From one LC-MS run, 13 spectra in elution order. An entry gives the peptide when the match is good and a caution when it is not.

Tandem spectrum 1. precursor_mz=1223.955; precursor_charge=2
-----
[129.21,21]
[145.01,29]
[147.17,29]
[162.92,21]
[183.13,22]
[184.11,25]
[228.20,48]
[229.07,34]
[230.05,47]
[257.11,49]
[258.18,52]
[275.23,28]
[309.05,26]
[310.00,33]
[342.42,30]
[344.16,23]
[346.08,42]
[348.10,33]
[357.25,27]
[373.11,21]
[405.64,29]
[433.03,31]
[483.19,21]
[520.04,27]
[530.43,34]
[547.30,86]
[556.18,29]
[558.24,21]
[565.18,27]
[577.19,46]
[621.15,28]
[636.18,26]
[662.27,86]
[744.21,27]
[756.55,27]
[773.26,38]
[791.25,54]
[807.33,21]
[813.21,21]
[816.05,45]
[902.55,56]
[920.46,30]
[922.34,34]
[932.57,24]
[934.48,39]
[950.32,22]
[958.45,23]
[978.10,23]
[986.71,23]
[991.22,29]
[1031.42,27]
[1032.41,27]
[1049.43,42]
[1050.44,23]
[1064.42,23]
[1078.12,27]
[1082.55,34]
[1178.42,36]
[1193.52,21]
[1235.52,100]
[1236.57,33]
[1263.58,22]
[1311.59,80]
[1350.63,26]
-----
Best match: INNDNNDDT[Phospho]DGEEEEDNSAQK isolated at M+1 99%
Formula: C89H137N28O51P
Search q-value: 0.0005
From protein: Cell division control protein 45 (CDC45, Q08032)
Location: 445-465
Peaks accounted for: y_1 (147.17); y_2 (275.23); y_3 (346.08); y_4 (433.03); y_5 (547.30); y_6 (662.27); y_7 (791.25); y_8 (920.46); y_9 (1049.43); y_10 (1178.42); y_11 (1235.52); y_12 (1350.63); b_2 (228.20); y_2-H2O (257.11); y_9-H2O (1031.42); y_9-NH3 (1032.41); b_9-H2O (1078.12); y_9 isotope (1050.44); y_11 isotope (1236.57)

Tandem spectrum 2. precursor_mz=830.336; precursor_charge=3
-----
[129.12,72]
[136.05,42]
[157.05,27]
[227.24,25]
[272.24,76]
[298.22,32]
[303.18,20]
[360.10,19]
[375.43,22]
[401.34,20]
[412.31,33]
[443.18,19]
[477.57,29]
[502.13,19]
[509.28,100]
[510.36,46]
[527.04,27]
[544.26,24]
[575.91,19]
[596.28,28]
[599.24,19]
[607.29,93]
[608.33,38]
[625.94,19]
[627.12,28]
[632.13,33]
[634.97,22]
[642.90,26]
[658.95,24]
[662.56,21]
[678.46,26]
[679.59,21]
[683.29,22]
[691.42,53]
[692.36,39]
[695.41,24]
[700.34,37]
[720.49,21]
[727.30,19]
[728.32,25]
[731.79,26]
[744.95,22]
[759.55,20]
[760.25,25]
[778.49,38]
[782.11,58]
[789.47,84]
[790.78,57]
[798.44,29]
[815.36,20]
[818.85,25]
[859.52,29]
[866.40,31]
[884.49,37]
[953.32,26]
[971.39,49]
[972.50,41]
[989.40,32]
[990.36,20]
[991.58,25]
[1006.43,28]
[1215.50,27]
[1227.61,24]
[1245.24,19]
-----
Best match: SDESAHTSSSPEANNSS[Phospho]LPAS[Phospho]PR isolated at M+1 70%; SDESAHTSSSPEANNS[Phospho]SLPAS[Phospho]PR isolated at M+1 25%
From protein: Vacuole transporter chaperone complex subunit 5 (VTC5, P38966)
Location: 218-240
Peaks accounted for (first sequence): y_2 (272.24); y_5 (607.29); y_6 (720.49); b_6 (627.12); b_7 (728.32); b_8 (815.36); b_10 (989.40); b_12 (1215.50); y_4-H3PO4 (412.31); y_5-H3PO4 (509.28); y_7-H3PO4 (789.47); y_14-H3PO4++ (744.95); b_10-H2O (971.39); b_13-H2O++ (634.97); b_12-H2O++ or a_6 (599.24); b_10 isotope (990.36)

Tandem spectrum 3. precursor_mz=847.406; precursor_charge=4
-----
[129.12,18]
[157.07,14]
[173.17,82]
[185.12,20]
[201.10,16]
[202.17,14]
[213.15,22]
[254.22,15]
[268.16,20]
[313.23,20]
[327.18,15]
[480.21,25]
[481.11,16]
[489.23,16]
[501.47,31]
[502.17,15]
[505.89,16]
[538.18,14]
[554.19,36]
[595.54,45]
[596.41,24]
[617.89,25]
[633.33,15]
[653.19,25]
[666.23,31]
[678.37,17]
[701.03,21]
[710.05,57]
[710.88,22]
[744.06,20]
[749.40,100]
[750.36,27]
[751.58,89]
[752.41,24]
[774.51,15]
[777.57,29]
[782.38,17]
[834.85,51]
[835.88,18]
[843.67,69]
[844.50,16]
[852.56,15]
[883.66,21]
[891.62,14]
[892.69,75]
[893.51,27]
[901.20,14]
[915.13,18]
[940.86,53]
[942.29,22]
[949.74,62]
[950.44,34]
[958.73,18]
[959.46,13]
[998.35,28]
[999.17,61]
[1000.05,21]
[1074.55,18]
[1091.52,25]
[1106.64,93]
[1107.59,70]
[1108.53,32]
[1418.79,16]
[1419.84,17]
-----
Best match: SLPSSSTTNTNSNVPDPST[Phospho]PSKPNLEVNHQR isolated at M+1 75%; SLPSSSTTNTNSNVPDPS[Phospho]TPSKPNLEVNHQR isolated at M+1 5%; something unlisted 20%
From protein: Serine/threonine-protein phosphatase PP-Z1 (PPZ1, P26570)
Location: 49-79
Peaks accounted for (first sequence): y_4 (554.19); y_5 (653.19); y_5++ (327.18); y_6 (782.38); y_9 (1106.64); y_10++ (617.89); y_12 (1418.79); y_12++ (710.05); y_15++ (892.69); y_15+++ (595.54); y_16++ (950.44); y_17++ (998.35); y_17+++ (666.23); b_2 (201.10); y_1-H2O (157.07); y_13-H3PO4++ (751.58); y_16-H3PO4++ (901.20); b_10-NH3 (959.46); b_22-H3PO4++ (1091.52); a_2 (173.17); y_9 isotope (1107.59); y_12 isotope (1419.84)

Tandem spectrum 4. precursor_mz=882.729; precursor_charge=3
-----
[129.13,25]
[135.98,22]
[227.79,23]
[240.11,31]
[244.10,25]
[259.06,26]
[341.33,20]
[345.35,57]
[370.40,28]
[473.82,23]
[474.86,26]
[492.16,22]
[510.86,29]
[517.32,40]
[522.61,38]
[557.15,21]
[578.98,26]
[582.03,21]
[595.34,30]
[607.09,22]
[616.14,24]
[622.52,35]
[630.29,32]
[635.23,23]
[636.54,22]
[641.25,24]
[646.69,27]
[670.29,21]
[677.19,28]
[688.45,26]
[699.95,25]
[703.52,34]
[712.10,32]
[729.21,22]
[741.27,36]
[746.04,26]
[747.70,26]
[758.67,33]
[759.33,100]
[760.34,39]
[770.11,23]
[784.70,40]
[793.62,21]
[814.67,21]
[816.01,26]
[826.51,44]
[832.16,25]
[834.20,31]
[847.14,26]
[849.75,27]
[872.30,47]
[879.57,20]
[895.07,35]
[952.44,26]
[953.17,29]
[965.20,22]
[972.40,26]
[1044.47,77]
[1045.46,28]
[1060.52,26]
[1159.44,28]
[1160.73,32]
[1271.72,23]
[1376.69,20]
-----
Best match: RDAETADIGDQSEVES[Phospho]DTEELKK isolated at M+1 60%; RDAETADIGDQSEVESDT[Phospho]EELKK isolated at M+1 20%; RDAETADIGDQS[Phospho]EVESDTEELKK isolated at M+1 15%
From protein: Protein MAK11 (MAK11, P20484)
Location: 365-387
Peaks accounted for (first sequence): y_4 (517.32); y_12+++ (492.16); b_7 (759.33); b_8 (872.30); b_10 (1044.47); b_10++ (522.61); b_12++ (630.29); y_9-H3PO4 (1060.52); y_10-H3PO4 (1159.44); y_12-H3PO4++ (688.45); y_16-H3PO4++ (895.07); y_17-H3PO4++ (952.44); b_7-H2O (741.27); a_2 (244.10); a_1 or y_1-H2O (129.13); b_7 isotope (760.34); b_10 isotope (1045.46)

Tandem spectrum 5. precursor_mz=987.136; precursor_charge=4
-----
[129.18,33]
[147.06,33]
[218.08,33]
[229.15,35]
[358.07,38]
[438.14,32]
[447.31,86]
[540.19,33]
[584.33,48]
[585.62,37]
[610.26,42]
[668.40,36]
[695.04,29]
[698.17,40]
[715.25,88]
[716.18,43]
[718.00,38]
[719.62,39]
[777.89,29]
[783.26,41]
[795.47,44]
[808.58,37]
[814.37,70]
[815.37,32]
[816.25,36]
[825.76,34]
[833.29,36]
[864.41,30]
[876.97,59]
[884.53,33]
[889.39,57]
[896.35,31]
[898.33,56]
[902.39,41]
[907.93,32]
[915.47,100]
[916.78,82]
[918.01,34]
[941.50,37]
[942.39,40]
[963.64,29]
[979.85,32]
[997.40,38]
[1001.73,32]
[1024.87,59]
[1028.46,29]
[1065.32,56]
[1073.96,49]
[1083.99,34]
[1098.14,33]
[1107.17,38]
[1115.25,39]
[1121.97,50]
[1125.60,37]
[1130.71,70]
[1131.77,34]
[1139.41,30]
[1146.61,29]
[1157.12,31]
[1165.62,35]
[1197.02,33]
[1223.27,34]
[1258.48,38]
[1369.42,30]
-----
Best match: ESGEHTDEESNSS[Phospho]PEHDC[Carbamidomethyl]GLS[Phospho]NQDDLTVMHTQAK isolated at M+1 20%; ESGEHTDEES[Phospho]NSS[Phospho]PEHDC[Carbamidomethyl]GLSNQDDLTVMHTQAK isolated at M+1 15%; ESGEHTDEESNS[Phospho]S[Phospho]PEHDC[Carbamidomethyl]GLSNQDDLTVMHTQAK isolated at M+1 10%; ESGEHT[Phospho]DEESNSS[Phospho]PEHDC[Carbamidomethyl]GLSNQDDLTVMHTQAK isolated at M+1 10%; something unlisted 45%
Peaks accounted for (first sequence): y_1 (147.06); y_2 (218.08); y_4 (447.31); y_5 (584.33); y_6 (715.25); y_7 (814.37); y_8 (915.47); y_9 (1028.46); y_11 (1258.48); y_19++ (1125.60); b_5 (540.19); b_16++ (916.78); b_20++ (1139.41); b_21++ (1223.27); y_6 isotope (716.18); y_7 isotope (815.37)

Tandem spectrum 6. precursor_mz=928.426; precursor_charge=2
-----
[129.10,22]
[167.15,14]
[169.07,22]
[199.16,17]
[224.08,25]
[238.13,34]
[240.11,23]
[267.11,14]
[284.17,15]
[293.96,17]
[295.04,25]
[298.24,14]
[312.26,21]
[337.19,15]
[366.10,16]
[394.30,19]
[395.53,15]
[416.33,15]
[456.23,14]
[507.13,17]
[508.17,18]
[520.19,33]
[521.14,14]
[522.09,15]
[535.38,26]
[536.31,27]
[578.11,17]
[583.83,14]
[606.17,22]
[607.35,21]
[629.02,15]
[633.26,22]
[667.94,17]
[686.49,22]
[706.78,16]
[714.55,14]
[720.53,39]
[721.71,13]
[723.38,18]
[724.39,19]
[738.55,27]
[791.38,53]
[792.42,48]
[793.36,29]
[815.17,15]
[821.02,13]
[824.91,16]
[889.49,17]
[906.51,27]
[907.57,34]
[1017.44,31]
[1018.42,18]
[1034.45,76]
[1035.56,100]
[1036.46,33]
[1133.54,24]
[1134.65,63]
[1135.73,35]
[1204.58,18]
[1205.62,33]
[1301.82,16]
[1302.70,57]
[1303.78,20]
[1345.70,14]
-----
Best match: ESLGS[Phospho]PAVQDASISSGNR isolated at M+1 55%; ES[Phospho]LGSPAVQDASISSGNR isolated at M+1 40%
From protein: Activator of C kinase protein 1 (ACK1, Q07622)
Location: 142-159
Peaks accounted for (first sequence): y_5 (520.19); y_7 (720.53); y_8 (791.38); y_9 (906.51); y_10 (1034.45); y_11 (1133.54); y_12 (1204.58); y_10-NH3 (1017.44); y_15-H3PO4++ (714.55); b_5-H3PO4 (456.23); b_8-H3PO4 (723.38); b_6-H2O or y_6 (633.26); y_5 isotope (521.14); y_7 isotope (721.71); y_10-NH3 isotope (1018.42)

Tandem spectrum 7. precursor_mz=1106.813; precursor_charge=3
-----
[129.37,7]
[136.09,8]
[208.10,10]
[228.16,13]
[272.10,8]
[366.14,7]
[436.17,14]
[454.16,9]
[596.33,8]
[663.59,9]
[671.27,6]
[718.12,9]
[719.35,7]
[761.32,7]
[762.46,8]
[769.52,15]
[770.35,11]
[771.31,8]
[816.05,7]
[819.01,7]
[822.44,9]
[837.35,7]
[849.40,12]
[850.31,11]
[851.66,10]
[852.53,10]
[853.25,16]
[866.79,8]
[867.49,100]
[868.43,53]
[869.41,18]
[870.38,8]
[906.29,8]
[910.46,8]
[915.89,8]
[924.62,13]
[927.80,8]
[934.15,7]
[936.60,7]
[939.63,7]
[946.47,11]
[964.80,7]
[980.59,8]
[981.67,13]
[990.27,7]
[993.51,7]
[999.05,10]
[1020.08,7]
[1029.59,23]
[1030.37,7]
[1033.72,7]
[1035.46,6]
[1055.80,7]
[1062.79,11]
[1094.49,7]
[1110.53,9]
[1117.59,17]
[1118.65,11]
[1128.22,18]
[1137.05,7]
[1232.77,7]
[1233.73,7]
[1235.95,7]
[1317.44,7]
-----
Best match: QPTGSYTDNFYGS[Phospho]PSS[Phospho]VHDHLPPSQSVPR isolated at M+1 45%; QPTGSYTDNFY[Phospho]GSPSS[Phospho]VHDHLPPSQSVPR isolated at M+1 10%; QPTGSYTDNFY[Phospho]GS[Phospho]PSSVHDHLPPSQSVPR isolated at M+1 10%; QPTGSYTDNFYGS[Phospho]PS[Phospho]SVHDHLPPSQSVPR isolated at M+1 10%; something unlisted 25%
Peaks accounted for (first sequence): y_2 (272.10); y_8 (867.49); y_9 (980.59); y_10 (1117.59); y_11 (1232.77); y_16++ (910.46); y_8-H2O (849.40); y_14-H3PO4++ (769.52); b_2-H2O (208.10); b_4-H2O (366.14); b_5-NH3 (454.16); b_10-NH3 (1094.49); b_24-H3PO4++ (1317.44); b_9-H2O or y_25-H3PO4+++ (946.47); imm. Y (136.09); y_8 isotope (868.43); y_10 isotope (1118.65)

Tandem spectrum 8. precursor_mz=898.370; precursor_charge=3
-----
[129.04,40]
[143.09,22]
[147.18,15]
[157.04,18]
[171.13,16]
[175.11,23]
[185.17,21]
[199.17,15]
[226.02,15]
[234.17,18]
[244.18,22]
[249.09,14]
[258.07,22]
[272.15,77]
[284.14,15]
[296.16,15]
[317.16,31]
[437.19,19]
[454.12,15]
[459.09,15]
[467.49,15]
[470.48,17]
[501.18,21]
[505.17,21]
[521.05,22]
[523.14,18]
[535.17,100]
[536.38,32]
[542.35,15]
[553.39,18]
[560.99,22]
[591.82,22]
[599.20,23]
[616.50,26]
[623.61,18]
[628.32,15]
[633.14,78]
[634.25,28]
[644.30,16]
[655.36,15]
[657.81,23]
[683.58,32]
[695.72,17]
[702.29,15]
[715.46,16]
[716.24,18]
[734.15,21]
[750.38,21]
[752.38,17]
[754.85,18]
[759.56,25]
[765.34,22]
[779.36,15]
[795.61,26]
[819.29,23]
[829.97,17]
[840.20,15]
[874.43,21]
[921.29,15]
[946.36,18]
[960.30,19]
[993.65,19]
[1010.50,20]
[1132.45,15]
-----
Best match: SSSSTSLNSHS[Phospho]PLMTAM[Oxidation]EDPPS[Phospho]PR isolated at M+1 45%; SSSSTSLNSHSPLMT[Phospho]AM[Oxidation]EDPPS[Phospho]PR isolated at M+1 10%; something unlisted 45%
Peaks accounted for (first sequence): y_2 (272.15); y_5 (633.14); y_5++ (317.16); y_15++ (921.29); b_13++ (683.58); y_5-H3PO4 (535.17); y_7-H3PO4 (779.36); b_15-H3PO4++ (750.38); a_3 (234.17); b_2-H2O or y_1-H2O (157.04); y_1 or b_2 (175.11)

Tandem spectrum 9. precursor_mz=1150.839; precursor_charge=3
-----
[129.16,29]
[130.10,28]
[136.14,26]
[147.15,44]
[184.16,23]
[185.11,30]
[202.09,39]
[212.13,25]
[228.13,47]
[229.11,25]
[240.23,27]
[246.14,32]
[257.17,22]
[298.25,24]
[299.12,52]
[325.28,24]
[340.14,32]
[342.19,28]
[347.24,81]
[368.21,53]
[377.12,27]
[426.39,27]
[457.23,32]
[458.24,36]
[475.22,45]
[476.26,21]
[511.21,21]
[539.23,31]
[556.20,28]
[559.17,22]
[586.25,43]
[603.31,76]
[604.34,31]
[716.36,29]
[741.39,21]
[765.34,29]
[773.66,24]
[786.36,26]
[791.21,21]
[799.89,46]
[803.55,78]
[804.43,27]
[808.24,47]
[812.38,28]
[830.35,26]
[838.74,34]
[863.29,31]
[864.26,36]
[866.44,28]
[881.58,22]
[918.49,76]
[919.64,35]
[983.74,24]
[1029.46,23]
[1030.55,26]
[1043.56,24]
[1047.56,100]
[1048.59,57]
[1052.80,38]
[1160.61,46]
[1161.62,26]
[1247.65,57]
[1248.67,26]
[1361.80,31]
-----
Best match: INNSGSNNNDNSNYTQS[Phospho]PSNSLEDSIQQTVK isolated at M+1 60%; INNSGSNNNDNSNYT[Phospho]QSPSNSLEDSIQQTVK isolated at M+1 10%; INNSGS[Phospho]NNNDNSNYTQSPSNSLEDSIQQTVK isolated at M+1 5%; INNSGSNNNDNS[Phospho]NYTQSPSNSLEDSIQQTVK isolated at M+1 5%; something unlisted 20%
From protein: Transcription factor RLM1 (RLM1, Q12224)
Location: 283-313
Peaks accounted for (first sequence): y_1 (147.15); y_2 (246.14); y_3 (347.24); y_4 (475.22); y_5 (603.31); y_6 (716.36); y_7 (803.55); y_8 (918.49); y_9 (1047.56); y_10 (1160.61); y_11 (1247.65); y_12 (1361.80); y_14++ (773.66); b_2 (228.13); b_3 (342.19); y_1-H2O (129.16); y_7-NH3 (786.36); y_9-H2O (1029.46); b_6-NH3 (556.20); y_9-NH3 or b_10 (1030.55); y_18++ or b_20-H3PO4++ (1052.80); imm. Y (136.14); y_5 isotope (604.34); y_7 isotope (804.43); y_8 isotope (919.64); y_9 isotope (1048.59); y_10 isotope (1161.62); y_11 isotope (1248.67)

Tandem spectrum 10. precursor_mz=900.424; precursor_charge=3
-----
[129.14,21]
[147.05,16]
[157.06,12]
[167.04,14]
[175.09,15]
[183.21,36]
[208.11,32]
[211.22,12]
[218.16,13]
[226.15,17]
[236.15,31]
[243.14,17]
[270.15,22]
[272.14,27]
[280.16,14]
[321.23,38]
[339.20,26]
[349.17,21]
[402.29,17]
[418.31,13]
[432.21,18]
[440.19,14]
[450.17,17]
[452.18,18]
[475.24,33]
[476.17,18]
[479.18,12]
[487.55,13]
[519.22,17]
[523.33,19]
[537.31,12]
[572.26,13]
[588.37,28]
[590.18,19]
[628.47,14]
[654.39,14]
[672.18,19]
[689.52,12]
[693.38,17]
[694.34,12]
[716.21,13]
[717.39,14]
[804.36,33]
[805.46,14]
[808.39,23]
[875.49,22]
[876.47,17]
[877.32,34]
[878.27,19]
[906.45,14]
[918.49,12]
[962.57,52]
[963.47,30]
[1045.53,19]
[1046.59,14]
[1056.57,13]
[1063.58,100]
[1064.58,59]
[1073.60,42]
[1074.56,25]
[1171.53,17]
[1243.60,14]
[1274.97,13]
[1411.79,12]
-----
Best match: SSLNKYDS[Phospho]PVSS[Phospho]PITSASELGSIAK isolated at M+1 90%; SSLNKYDS[Phospho]PVS[Phospho]SPITSASELGSIAK isolated at M+1 5%
Formula: C109H182N28O47P2
From protein: Bud neck protein 5 (BNI5, P53890)
Location: 339-363
Peaks accounted for (first sequence): y_2 (218.16); y_4 (418.31); y_5 (475.24); y_6 (588.37); y_7 (717.39); y_8 (804.36); y_9 (875.49); y_10 (962.57); y_11 (1063.58); b_2 (175.09); b_4 (402.29); b_6 (693.38); b_7 (808.39); b_10 (1171.53); y_1-H2O (129.14); y_11-H2O (1045.53); y_13-H2O++ (628.47); b_2-H2O (157.06); b_3-H2O (270.15); b_8-H3PO4 (877.32); b_10-H3PO4 (1073.60); y_1 or a_2 (147.05); y_8 isotope (805.46); b_8-H3PO4 isotope (878.27); y_10 isotope (963.47); y_11 isotope (1064.58); b_10-H3PO4 isotope (1074.56)

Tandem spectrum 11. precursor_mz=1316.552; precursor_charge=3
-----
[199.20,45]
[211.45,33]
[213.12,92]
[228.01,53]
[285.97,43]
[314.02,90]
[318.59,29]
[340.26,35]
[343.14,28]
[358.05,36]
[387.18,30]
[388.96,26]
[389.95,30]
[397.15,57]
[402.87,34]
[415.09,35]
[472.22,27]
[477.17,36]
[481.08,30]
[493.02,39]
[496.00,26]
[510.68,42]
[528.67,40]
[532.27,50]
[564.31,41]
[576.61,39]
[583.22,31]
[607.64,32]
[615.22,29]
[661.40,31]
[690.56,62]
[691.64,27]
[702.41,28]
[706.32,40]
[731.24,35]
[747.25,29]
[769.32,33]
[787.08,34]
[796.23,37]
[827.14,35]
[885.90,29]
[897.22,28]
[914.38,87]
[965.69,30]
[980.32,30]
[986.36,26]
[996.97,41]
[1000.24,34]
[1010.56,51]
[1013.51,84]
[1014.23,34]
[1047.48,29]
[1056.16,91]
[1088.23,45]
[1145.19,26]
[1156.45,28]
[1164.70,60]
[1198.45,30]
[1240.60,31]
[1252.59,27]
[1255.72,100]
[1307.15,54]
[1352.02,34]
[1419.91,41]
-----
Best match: LLPDTTLNYGS[Phospho]DEES[Phospho]DNGEFNGYGNAVSHNVNTSR isolated at M+1 15%; LLPDTT[Phospho]LNYGSDEES[Phospho]DNGEFNGYGNAVSHNVNTSR isolated at M+1 15%; LLPDT[Phospho]TLNYGSDEES[Phospho]DNGEFNGYGNAVSHNVNTSR isolated at M+1 10%; LLPDTT[Phospho]LNYGS[Phospho]DEESDNGEFNGYGNAVSHNVNTSR isolated at M+1 10%; something unlisted 50%
Peaks accounted for (first sequence): y_4 (477.17); y_5 (576.61); y_6 (690.56); y_8 (914.38); y_9 (1013.51); y_11 (1198.45); a_2 (199.20); y_12 or b_11 (1255.72); y_6 isotope (691.64)

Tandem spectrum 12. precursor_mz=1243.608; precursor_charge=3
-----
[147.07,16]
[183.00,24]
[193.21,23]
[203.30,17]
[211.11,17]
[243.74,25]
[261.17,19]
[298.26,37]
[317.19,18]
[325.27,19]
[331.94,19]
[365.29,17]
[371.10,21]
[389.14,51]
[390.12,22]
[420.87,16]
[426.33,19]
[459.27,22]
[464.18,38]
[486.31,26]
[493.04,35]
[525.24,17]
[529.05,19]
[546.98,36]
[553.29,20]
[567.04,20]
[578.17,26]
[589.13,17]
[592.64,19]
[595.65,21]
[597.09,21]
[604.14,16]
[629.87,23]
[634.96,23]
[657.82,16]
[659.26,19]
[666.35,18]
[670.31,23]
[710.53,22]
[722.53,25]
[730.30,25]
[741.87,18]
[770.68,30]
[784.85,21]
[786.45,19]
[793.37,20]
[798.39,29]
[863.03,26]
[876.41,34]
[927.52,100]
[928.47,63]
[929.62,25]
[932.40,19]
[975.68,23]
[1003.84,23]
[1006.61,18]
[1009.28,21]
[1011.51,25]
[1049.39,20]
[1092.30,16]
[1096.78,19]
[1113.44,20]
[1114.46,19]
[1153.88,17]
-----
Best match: DSTNEFVGS[Phospho]PSLTSPQYIPSPLSSTKPPGSVNSAAK isolated at M+1 35%; DSTNEFVGSPSLTS[Phospho]PQYIPSPLSSTKPPGSVNSAAK isolated at M+1 25%; DSTNEFVGSPS[Phospho]LTSPQYIPSPLSSTKPPGSVNSAAK isolated at M+1 10%; DSTNEFVGSPSLT[Phospho]SPQYIPSPLSSTKPPGSVNSAAK isolated at M+1 5%; something unlisted 25%
Peaks accounted for (first sequence): y_1 (147.07); y_10 (927.52); y_10++ (464.18); y_15++ (722.53); y_18++ (863.03); b_5 (546.98); b_7 (793.37); y_10 isotope (928.47)

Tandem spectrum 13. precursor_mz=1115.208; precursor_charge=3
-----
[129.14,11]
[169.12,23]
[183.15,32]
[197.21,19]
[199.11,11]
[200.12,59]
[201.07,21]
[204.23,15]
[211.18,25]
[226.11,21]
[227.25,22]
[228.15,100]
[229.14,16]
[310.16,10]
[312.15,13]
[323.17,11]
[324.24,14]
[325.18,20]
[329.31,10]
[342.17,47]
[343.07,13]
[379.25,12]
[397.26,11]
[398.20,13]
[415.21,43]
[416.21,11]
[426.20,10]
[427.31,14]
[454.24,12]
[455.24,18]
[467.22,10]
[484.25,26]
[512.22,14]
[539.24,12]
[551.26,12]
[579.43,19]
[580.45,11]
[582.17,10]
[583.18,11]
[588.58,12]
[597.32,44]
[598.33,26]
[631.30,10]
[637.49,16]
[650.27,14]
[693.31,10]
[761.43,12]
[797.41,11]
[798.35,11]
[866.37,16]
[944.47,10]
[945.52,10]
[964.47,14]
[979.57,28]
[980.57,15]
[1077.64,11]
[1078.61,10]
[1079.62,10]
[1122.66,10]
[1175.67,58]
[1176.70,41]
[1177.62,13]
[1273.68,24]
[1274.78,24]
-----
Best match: NLNITSEAEIKNEDVTAEPVLS[Phospho]TVLS[Phospho]PNGK isolated at M+1 75%; NLNITSEAEIKNEDVTAEPVLST[Phospho]VLS[Phospho]PNGK isolated at M+1 10%
From protein: Allantoate permease (DAL5, P15365)
Location: 17-46
Peaks accounted for (first sequence): y_2 (204.23); y_4 (415.21); y_5 (582.17); b_2 (228.15); b_3 (342.17); b_4 (455.24); y_1-H2O (129.14); y_4-H2O (397.26); y_5-H3PO4 (484.25); y_6-H3PO4 (597.32); y_8-H3PO4 (797.41); y_9-H3PO4 (964.47); y_10-H3PO4 (1077.64); y_12-H3PO4 (1273.68); b_3-H2O (324.24); b_3-NH3 (325.18); a_2 (200.12); a_4 (427.31); y_10-H3PO4++ or b_5-NH3 (539.24); b_22-H3PO4++ or y_10 (1175.67); y_4 isotope (416.21); y_12-H3PO4 isotope (1274.78)

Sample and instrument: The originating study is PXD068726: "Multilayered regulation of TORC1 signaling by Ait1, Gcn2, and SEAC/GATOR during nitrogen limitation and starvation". Species: Saccharomyces cerevisiae. Digest: trypsin. Instrument used: Orbitrap Fusion Lumos. Fragment masses are of low resolution, good to about 0.5 m/z.